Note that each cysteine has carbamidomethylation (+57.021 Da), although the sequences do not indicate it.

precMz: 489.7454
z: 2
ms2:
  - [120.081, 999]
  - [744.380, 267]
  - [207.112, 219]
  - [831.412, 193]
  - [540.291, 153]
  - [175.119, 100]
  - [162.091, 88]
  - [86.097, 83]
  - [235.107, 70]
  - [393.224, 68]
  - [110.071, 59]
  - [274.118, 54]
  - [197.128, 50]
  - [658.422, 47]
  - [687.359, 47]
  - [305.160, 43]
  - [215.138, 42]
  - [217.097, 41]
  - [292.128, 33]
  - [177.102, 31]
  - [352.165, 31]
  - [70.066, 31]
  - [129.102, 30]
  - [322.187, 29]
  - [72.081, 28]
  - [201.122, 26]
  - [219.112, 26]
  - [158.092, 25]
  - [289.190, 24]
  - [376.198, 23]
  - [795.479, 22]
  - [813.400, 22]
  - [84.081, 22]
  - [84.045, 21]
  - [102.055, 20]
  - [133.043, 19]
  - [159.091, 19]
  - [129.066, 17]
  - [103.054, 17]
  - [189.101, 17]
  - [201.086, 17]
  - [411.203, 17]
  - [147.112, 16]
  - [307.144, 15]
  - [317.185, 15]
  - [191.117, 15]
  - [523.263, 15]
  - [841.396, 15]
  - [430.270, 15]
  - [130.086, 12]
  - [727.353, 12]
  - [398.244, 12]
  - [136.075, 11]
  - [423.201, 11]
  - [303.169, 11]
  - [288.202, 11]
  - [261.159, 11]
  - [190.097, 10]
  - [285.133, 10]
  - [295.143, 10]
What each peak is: imm. F 120.081, y(6) 744.380, a(2) 207.112, y(7) 831.412, y(4) 540.291, y(1) 175.119, b(2) 235.107, y(3) 393.224, b(3)-H2O 274.118, y(5) 687.359, y(2)-NH3 305.160, b(2)-H2O 217.097, b(3) 292.128, internal GFF 352.165, y(2) 322.187, internal FA 219.112, y(1)-NH3 158.092, y(3)-NH3 376.198, y(7)-H2O 813.400, internal FA-CO 191.117, y(4)-NH3 523.263, y(6)-NH3 727.353, internal GFFA 423.201, internal FF 295.143
Match: FSGFFAFR
Posterior probability: 99%
Mods: none
Molecular formula: C50H63N11O10
Theoretical neutral mass: 977.4759 Da
Precursor error: +0.3 ppm
Intensity explained: 73%
Bond coverage: 7 of 7
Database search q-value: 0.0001
Order not fixed by the main ion series: none

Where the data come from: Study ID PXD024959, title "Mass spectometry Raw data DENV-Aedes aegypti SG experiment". Species listed for the study: Aedes aegypti and Dengue virus. enzyme=trypsin.